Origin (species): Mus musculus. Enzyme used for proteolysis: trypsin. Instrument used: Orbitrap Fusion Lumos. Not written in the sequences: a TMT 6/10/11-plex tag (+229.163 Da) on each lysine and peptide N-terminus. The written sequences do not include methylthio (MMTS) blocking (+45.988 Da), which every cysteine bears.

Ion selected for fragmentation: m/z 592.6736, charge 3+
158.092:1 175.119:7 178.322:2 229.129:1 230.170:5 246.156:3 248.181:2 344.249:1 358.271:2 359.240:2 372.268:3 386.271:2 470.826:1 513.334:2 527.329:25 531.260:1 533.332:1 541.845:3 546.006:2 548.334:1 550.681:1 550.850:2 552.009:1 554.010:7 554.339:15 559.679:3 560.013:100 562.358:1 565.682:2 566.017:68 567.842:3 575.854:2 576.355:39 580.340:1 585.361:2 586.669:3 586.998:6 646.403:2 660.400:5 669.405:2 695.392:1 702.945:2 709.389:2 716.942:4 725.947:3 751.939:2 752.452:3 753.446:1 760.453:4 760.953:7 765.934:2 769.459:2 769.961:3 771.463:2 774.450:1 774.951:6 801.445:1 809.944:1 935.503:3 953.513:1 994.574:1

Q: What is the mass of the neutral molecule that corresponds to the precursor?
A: Take the m/z, subtract 1.00728, multiply what remains by 3, and you get 1774.999 Da.

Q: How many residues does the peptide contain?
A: 13 residues long.

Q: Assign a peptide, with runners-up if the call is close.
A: RKPGAGGS[+79.9663]PALAR, confident

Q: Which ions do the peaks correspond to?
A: 175.119 y1, 246.156 y2, 359.240 y3, 527.329 y5, 386.271 b1, 372.268 b2++, 513.334 b6++, 541.845 b7++, 709.389 b10++, 765.934 b11++, 801.445 b12++, 158.092 y1-NH3, 229.129 y2-NH3, 935.503 y11-H3PO4, 533.332 b7-NH3++, 576.355 b8-H3PO4++, 660.400 b10-H3PO4++, 716.942 b11-H3PO4++, 560.013 prec-H3PO4+++, 586.669 prec-H2O+++, 586.998 prec-NH3+++, 230.170 whole tag

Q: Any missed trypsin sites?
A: Missed cleavages: 1; C-terminal to R1.

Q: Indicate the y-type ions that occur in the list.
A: y1, y2, y3 and y5.

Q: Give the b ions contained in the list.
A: b1, b2, b6, b7, b10, b11 and b12.

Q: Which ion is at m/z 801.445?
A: m/z: 801.445 | Ion: b12++ | Description: the first 12 residues (RKPGAGGSPALA), charge 2+